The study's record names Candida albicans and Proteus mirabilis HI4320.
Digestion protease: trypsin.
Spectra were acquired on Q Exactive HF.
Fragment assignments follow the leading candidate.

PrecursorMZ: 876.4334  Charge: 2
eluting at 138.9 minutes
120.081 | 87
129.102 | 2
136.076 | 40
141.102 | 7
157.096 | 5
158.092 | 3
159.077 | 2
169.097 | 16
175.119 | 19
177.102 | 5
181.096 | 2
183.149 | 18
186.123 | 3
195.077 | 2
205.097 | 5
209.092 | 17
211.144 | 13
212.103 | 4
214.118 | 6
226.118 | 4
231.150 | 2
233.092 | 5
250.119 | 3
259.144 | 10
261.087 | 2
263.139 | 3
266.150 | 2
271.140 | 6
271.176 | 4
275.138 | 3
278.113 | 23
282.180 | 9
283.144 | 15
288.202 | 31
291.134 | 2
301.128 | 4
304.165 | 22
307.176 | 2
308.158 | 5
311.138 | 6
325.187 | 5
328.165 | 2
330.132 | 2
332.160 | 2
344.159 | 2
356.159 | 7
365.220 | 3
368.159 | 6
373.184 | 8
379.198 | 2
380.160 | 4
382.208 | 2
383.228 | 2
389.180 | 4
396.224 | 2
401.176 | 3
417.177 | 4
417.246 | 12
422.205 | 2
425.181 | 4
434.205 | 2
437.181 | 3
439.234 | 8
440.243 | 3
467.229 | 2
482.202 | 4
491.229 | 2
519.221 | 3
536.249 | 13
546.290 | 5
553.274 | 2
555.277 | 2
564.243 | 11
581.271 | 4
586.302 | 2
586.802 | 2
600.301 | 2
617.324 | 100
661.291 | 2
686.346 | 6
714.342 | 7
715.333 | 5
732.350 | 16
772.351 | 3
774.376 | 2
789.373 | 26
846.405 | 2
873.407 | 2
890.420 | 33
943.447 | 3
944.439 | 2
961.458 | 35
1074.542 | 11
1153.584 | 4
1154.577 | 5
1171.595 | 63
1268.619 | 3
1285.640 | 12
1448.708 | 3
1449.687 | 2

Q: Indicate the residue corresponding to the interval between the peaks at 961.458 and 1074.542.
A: Gap: 113.084 | Match: leucine or isoleucine (L/I) | Residue mass: 113.084

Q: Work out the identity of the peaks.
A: 175.12 [y1 +R], 288.20 [y2 +L], 417.25 [y3 +E], 546.29 [y4 +E], 617.32 [y5 +A], 732.35 [y6 +N(+0.98)], 789.37 [y7 +G], 890.42 [y8 +T], 961.46 [y9 +A], 1074.54 [y10 +L], 1171.60 [y11 +P], 586.30 [y11(2+)], 1285.64 [y12 +N], 1448.71 [y13 +Y], 157.10 [b2 +VG], 304.17 [b3 +F], 467.23 [b4 +Y], 581.27 [b5 +N], 158.09 [y1-NH3], 271.18 [y2-NH3], 600.30 [y5-NH3], 714.34 [y6-H2O], 772.35 [y7-NH3], 943.45 [y9-H2O], 944.44 [y9-NH3], 1153.58 [y11-H2O], 1154.58 [y11-NH3], 1268.62 [y12-NH3], 564.24 [b5-NH3], 661.29 [b6-NH3], 774.38 [b7-NH3], 129.10 [a2], 439.23 [a4], 553.27 [a5], 159.08 [internal TG], 177.10 [internal GF-CO], 183.15 [internal PL-CO], 205.10 [internal GF], 211.14 [internal PL], 212.10 [internal NP], 250.12 [internal YN-CO], 278.11 [internal YN], 282.18 [internal PLA], 283.14 [internal FY-CO], 311.14 [internal FY], 325.19 [internal NPL], 330.13 [internal AEE], 368.16 [internal GFY], 383.23 [internal PLAT], 396.22 [internal NPLA], 425.18 [internal FYN], 482.20 [internal GFYN], 555.28 [internal PLATGN(+0.98)], 120.08 [Imm-F], 136.08 [Imm-Y], 586.80 [y11(2+) iso1]

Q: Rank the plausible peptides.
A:
#1 VGFYNPLATGN(+0.98)AEELR (0.99)

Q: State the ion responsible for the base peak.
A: m/z 617.324 is labelled y5, which refers to the last 5 residues (AEELR), charge 1+.

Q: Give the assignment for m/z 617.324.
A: m/z 617.324 is identified as y5, representing the last 5 residues (AEELR), charge 1+.

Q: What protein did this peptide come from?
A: Small ribosomal subunit protein bS16 (rpsP, B4EUW4, Proteus mirabilis), residues 36 to 51.

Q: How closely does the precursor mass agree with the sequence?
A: Computed m/z 876.4336, giving -0.2 ppm error.